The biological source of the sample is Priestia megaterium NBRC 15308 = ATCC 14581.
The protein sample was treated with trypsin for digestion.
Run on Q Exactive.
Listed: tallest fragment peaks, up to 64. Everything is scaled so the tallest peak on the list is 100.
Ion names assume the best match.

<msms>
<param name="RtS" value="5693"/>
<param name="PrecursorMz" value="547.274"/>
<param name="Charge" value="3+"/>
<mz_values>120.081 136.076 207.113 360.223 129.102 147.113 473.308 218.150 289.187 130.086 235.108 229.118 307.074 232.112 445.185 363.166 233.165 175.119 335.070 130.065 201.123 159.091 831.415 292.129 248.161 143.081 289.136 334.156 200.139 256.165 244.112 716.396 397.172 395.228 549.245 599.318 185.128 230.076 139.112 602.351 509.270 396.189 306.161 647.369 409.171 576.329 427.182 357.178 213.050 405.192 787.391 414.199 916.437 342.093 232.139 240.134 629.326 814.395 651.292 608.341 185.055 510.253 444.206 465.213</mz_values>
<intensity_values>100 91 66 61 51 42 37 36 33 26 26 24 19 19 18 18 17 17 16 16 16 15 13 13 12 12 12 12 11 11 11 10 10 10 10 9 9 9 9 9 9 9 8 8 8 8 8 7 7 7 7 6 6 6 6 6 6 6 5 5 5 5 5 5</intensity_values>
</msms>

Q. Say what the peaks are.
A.
* 147.113 = y1 +K
* 218.150 = y2 +A
* 289.187 = y3 +A
* 360.223 = y4 +A
* 473.308 = y5 +L
* 602.351 = y6 +E
* 716.396 = y7 +N
* 831.415 = y8 +D
* 235.108 = b2 +AY
* 363.166 = b3 +Q
* 549.245 = b4 +W
* 129.102 = y1-H2O
* 130.086 = y1-NH3
* 200.139 = y2-H2O
* 201.123 = y2-NH3
* 814.395 = y8-NH3
* 207.113 = a2
* 143.081 = internal AA
* 185.128 = internal LA
* 229.118 = internal LD
* 230.076 = internal DN
* 256.165 = internal LAA
* 292.129 = internal YQ
* 306.161 = internal WF-CO
* 334.156 = internal WF
* 357.178 = internal NEL
* 120.081 = immonium F
* 136.076 = immonium Y
* 159.091 = immonium W

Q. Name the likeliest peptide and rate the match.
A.
  AYQWFLDNELAAAK (99%)
Apparently also in the isolation window: QGVEIVVESTGFFTK, charge 3, m/z 547.62; its peaks: y2 248.161, y3 395.228, b4 414.199, y5 599.318, y8 916.437